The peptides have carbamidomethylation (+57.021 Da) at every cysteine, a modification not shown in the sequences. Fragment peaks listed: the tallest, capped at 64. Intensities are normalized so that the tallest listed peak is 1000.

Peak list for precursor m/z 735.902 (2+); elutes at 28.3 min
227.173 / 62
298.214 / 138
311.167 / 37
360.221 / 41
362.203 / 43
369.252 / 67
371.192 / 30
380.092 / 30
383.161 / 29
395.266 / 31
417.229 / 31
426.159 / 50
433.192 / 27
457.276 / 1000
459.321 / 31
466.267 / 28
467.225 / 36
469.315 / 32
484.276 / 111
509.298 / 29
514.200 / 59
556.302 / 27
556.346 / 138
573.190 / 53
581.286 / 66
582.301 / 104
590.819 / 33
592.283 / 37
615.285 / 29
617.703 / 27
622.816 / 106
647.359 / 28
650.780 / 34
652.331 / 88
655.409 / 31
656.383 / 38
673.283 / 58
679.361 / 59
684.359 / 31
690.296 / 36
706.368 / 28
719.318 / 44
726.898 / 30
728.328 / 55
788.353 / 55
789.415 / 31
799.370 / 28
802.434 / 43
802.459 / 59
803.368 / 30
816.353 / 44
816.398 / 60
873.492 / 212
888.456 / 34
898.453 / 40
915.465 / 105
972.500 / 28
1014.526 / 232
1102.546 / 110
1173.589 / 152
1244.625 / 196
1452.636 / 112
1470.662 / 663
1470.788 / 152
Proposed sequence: LLAADNAM[+15.9949]VVPVNK
Probability: 0.99
Mods: oxidation on M8 | Formula: C64H111N17O20S | From protein: Cytochrome c oxidase subunit 2 (coxB, A0A0H3CF54) | Residues: 177-190 | Observed mass: 1469.789 Da | Residues the ladder does not order: V12-K14
Fragment annotation:
227.173: b2
298.214: b3
360.221: y3
369.252: b4
371.192: internal LAAD
395.266: internal VVPV
457.276: y4
466.267: b5-H2O
484.276: b5
556.346: y5
581.286: b6-NH3
590.819: y12-CH4SO++
622.816: y12++
647.359: y13-CH4SO++
652.331: b7-NH3
655.409: y6
679.361: y13++
726.898: p-H2O++
799.370: b8-NH3
802.459: y7
816.398: b8
873.492: y8
915.465: b9
1014.526: b10
1102.546: y10
1173.589: y11
1244.625: y12
1470.788: p

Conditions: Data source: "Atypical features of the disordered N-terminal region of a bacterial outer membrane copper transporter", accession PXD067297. The sample material stems from Caulobacter vibrioides NA1000. Sample conditions: strain: NA1000; medium: PYE. The sample was digested using trypsin. Instrument of acquisition: timsTOF Pro.